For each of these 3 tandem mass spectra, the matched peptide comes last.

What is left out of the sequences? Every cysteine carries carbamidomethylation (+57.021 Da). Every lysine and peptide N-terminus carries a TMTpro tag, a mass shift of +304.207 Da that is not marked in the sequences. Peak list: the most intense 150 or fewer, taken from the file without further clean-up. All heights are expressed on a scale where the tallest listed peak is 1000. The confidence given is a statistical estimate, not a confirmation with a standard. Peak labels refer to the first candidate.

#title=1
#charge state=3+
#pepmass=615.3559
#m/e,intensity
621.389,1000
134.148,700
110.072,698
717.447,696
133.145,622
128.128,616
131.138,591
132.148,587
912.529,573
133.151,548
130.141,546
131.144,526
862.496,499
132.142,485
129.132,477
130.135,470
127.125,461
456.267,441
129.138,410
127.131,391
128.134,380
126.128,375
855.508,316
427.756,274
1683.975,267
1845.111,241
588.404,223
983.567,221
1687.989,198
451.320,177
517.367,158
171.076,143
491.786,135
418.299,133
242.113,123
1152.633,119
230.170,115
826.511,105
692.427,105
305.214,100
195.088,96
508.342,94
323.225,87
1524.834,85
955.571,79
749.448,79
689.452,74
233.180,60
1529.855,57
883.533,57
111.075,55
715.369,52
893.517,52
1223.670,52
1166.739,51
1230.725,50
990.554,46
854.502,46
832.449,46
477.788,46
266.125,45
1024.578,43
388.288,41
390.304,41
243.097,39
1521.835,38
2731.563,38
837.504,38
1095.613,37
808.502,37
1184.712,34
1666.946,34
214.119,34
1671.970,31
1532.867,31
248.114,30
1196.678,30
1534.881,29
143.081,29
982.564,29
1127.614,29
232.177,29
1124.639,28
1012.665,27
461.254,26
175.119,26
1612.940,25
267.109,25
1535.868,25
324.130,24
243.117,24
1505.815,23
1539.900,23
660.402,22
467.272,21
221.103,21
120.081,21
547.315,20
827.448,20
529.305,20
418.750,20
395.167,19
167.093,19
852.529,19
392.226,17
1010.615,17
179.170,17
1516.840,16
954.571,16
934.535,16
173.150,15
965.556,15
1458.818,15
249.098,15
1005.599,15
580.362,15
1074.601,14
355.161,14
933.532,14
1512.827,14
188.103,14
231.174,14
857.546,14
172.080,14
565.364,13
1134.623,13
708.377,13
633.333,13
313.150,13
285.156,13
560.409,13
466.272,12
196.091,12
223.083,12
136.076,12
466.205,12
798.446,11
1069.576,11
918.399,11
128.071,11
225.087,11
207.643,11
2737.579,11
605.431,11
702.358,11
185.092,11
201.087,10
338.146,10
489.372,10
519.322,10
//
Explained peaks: immonium H = 110.072, immonium H isotope = 111.075, reporter ion = 126.128, reporter ion = 127.125, reporter ion = 127.131, reporter ion = 128.128, reporter ion = 128.134, reporter ion = 129.132, reporter ion = 129.138, reporter ion = 130.135, reporter ion = 130.141, reporter ion = 131.138, reporter ion = 131.144, reporter ion = 132.142, reporter ion = 132.148, reporter ion = 133.145, reporter ion = 133.151, reporter ion = 134.148, int P(ox)G-28 = 143.081, int HG-28 = 167.093, int P(ox)G = 171.076, int P(ox)G isotope = 172.080, int AP(ox) = 185.092, int HG = 195.088, int HG isotope = 196.091, int AE = 201.087, int GAP(ox) = 242.113, int GAP(ox) isotope = 243.117, int EH-18 = 249.098, int HGA = 266.125, int EH = 267.109, cleaved tag = 305.214, int AP(ox)GA = 313.150, int EHG = 324.130, int AEH = 338.146, int P(ox)GAP(ox) = 355.161, a1 = 390.304, int AEHG = 395.167, b1 = 418.299, b5-18^2+ = 418.750, b5^2+ = 427.756, y1 = 451.320, b6^2+ = 456.267, y7^2+ = 467.272, a2 = 489.372, b7^2+ = 491.786, y2 = 508.342, b2 = 517.367, a3 = 560.409, b3 = 588.404, y3 = 621.389, a4 = 689.452, y4 = 692.427, b4 = 717.447, y5 = 749.448, a5 = 826.511, b5 = 854.502, y6 = 862.496, b6-18 = 893.517, y7 = 933.532, y7 isotope = 934.535, a7 = 954.571, b7 = 982.564, y8 = 990.554, b8 = 1095.613, a9 = 1124.639, y9 = 1127.614, b9-18 = 1134.623, b9 = 1152.633, b10 = 1223.670
Peptide call: LVAEHGAP(ox)GAP(ox)GK (confidence 0.90)
Molecular formula: C69[13C]14H136N18[15N]4O24 | Precursor mass error: +0.5 ppm | Source protein: Collagen alpha-2(IV) chain (LOC103053883, A0A9F2WHF2) | Observed mass: 1843.046 Da | Residues the ladder does not order: none

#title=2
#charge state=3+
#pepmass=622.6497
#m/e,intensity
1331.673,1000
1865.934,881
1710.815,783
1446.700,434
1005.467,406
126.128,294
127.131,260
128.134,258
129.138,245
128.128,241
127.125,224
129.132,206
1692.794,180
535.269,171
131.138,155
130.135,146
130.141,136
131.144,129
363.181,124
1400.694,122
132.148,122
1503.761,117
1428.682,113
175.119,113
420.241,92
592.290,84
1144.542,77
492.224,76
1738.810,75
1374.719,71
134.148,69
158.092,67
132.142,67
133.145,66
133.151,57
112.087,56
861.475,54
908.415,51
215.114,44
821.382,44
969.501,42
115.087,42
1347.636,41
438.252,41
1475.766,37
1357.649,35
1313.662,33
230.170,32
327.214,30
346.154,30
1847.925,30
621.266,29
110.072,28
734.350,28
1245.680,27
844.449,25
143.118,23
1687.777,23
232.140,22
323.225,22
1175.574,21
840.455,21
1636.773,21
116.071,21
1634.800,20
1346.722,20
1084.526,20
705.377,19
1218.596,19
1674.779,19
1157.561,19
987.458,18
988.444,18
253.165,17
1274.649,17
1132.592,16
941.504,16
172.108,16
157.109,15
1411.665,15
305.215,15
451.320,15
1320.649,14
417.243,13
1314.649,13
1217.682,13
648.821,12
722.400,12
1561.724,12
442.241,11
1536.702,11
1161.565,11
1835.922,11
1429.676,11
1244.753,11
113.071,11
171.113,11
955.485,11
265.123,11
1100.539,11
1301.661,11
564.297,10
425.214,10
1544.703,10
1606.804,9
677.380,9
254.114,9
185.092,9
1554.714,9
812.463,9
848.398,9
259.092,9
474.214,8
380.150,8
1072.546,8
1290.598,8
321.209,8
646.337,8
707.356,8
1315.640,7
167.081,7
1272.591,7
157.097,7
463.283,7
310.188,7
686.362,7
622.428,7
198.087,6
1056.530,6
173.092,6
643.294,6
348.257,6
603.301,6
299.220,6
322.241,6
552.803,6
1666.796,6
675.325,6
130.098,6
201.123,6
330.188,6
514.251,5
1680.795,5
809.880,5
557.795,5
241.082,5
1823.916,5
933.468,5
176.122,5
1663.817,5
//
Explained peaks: immonium R-17 = 112.087, reporter ion = 126.128, reporter ion = 127.125, reporter ion = 127.131, reporter ion = 128.128, reporter ion = 128.134, reporter ion = 129.132, reporter ion = 129.138, reporter ion = 130.135, reporter ion = 130.141, reporter ion = 131.138, reporter ion = 131.144, reporter ion = 132.142, reporter ion = 132.148, reporter ion = 133.145, reporter ion = 133.151, reporter ion = 134.148, int GI-28 = 143.118, int PS-28 = 157.097, y1-18 = 157.109, y1-17 = 158.092, int PS-18 = 167.081, int GI = 171.113, y1 = 175.119, y1 isotope = 176.122, int PS = 185.092, int SL = 201.123, y2-17 = 215.114, y2 = 232.140, int EE-18 = 241.082, int EE = 259.092, cleaved tag = 305.215, int GIR = 327.214, y3-17 = 346.154, y3 = 363.181, b1 = 420.241, int N(deam)GIR = 442.241, y4-18 = 474.214, y4 = 492.224, int PSSLE = 514.251, b2 = 535.269, b8-18^2+ = 557.795, a3 = 564.297, b3 = 592.290, int PSSLEE = 643.294, a4 = 677.380, b4 = 705.377, y6 = 734.350, y7 = 821.382, b5-17 = 844.449, b5 = 861.475, y8 = 908.415, parent^2+ = 933.468, b6-17 = 941.504, y9-18 = 987.458, y9-17 = 988.444, y9 = 1005.467, b8 = 1132.592, y10-17 = 1144.542, y10 = 1161.565, a9 = 1217.682, b9 = 1245.680, y11 = 1274.649, y12-18 = 1313.662, y12-17 = 1314.649, y12 = 1331.673, a10 = 1346.722, b10 = 1374.719, y13-18 = 1428.682, y13-18 isotope = 1429.676, y13 = 1446.700, a11 = 1475.766, b11 = 1503.761, a12 = 1606.804, b12 = 1634.800, parent = 1865.934
Peptide call: DN(deam)GIRPSSLEEMGR (confidence 0.99)
Molecular formula: C70[13C]7H129N21[15N]2O28S | Precursor mass error: -0.1 ppm | Source protein: Trifunctional enzyme subunit beta, mitochondrial (HADHB, A0A9F2QAJ6) | Observed mass: 1864.927 Da | Residues the ladder does not order: none

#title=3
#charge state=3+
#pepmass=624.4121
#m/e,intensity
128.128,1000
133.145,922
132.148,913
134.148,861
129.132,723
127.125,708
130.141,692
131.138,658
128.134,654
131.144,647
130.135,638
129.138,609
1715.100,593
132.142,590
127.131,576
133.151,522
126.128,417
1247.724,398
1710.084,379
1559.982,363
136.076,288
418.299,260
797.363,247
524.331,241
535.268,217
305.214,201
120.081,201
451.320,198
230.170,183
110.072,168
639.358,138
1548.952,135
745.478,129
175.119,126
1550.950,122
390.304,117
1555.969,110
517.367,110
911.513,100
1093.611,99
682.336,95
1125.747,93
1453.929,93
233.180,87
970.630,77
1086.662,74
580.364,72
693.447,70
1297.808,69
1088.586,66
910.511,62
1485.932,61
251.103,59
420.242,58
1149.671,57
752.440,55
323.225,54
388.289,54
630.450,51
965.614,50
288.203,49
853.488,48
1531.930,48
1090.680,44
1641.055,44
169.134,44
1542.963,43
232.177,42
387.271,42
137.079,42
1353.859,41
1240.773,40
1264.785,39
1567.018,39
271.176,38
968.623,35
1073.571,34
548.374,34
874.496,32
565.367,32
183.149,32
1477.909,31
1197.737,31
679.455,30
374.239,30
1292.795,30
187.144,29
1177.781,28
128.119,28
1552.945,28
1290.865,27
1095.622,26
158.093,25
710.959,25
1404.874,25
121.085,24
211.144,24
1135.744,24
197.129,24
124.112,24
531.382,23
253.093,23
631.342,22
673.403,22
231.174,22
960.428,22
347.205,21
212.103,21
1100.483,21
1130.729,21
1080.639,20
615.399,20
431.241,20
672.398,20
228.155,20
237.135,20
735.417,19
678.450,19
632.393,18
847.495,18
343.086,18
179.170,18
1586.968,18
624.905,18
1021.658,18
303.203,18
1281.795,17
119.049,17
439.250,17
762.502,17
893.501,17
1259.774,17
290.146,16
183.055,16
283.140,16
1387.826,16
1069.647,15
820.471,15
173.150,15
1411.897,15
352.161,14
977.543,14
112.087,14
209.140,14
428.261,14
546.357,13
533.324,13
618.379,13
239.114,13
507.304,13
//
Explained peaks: reporter ion = 126.128, reporter ion = 127.125, reporter ion = 127.131, reporter ion = 128.128, reporter ion = 128.134, reporter ion = 129.132, reporter ion = 129.138, reporter ion = 130.135, reporter ion = 130.141, reporter ion = 131.138, reporter ion = 131.144, reporter ion = 132.142, reporter ion = 132.148, reporter ion = 133.145, reporter ion = 133.151, reporter ion = 134.148, cleaved tag = 305.214, a1 = 390.304, b1 = 418.299, y1 = 451.320, b2 = 517.367, y2 = 580.364, b3 = 630.450, y3 = 693.447, b4 = 745.478, y4 = 1125.747, b5 = 1177.781, y5 = 1240.773, b6 = 1290.865, y6 = 1353.859
Peptide call: IVLDKLEK via the M+1 peak (confidence 0.98)
Molecular formula: C68[13C]21H155N13[15N]6O22 | Source protein: GTP cyclohydrolase 1 feedback regulatory protein (GCHFR, A0A9F2QXT2) | Observed mass: 1870.214 Da (M+1 peak) | Residues the ladder does not order: none

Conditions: The sample derives from Python bivittatus. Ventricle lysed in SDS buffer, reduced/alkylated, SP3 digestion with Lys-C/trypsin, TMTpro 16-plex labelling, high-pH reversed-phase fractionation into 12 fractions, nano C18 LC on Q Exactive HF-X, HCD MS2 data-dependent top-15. The digestion used trypsin. Acquired on Q Exactive HF-X. Charge deconvolution was applied to those fragments whose charge was readable.